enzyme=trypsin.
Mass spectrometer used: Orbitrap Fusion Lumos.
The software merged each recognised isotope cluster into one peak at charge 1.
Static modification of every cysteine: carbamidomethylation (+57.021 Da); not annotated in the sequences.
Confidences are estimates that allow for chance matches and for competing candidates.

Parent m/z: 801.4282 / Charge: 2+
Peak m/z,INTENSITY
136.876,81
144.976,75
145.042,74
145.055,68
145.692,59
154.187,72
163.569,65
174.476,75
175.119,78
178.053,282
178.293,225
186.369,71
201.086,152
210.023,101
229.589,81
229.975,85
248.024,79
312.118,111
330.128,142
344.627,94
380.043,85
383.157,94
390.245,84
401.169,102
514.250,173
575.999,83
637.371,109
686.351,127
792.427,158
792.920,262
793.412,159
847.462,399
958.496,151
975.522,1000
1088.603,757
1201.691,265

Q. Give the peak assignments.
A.
y1 +R	175.119
y3 +SK	390.245
y7	847.462
y8 +Q	975.522
y9 +I	1088.603
y10 +L	1201.691
b2 +EA	201.086
b3 +E	330.128
b4 +A	401.169
b5 +L	514.250
y8-NH3	958.496
b3-H2O	312.118
b4-H2O	383.157
prec-H2O++	792.427
prec-NH3++	792.920

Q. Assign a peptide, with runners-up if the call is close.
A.
1. EAEALIQSEQLSKR [very high, 99%]

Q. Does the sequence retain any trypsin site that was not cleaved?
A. Yes; the enzyme missed 1, after K13.

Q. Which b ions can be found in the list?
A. b2, b3, b4 and b5.

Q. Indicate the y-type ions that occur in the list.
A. y1, y3, y7, y8, y9 and y10.